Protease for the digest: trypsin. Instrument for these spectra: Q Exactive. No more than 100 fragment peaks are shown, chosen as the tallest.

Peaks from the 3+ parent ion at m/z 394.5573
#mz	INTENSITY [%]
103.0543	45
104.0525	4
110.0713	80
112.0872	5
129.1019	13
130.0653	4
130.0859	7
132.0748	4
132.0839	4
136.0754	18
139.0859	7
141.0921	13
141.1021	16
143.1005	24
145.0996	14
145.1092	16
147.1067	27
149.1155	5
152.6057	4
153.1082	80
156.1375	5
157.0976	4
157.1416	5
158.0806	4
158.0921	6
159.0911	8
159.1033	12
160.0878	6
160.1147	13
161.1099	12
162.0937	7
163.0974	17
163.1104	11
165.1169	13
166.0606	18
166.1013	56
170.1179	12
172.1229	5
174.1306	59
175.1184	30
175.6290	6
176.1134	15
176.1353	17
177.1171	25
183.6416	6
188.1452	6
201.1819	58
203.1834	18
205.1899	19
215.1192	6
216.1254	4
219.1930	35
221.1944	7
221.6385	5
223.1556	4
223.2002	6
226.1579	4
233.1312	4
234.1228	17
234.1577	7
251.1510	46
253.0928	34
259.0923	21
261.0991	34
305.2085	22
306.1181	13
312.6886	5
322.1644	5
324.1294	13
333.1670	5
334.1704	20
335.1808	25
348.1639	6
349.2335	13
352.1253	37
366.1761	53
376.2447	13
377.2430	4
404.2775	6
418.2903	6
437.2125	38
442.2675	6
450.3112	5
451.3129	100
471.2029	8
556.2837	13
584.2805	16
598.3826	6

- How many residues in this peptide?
  The peptide has 7 residues.

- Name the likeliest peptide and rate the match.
  LHDAFFK(+304.21) - 0.95

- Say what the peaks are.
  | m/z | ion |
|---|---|
| 451.3129 | y1 |
| 598.3826 | y2 |
| 251.1510 | b2 |
| 366.1761 | b3 |
| 437.2125 | b4 |
| 584.2805 | b5 |
| 348.1639 | b3-H2O |
| 223.1556 | a2 |
| 556.2837 | a5 |
| 324.1294 | internal-HDA |
| 110.0713 | Imm-H |

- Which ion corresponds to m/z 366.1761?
  m/z 366.1761 is b3: the first 3 residues (LHD), charge 1+.

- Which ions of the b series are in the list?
  b2, b3, b4 and b5.

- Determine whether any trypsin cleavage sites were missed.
  No, none.

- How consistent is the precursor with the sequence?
  We calculate m/z 394.5589, so the error is -4.0 ppm.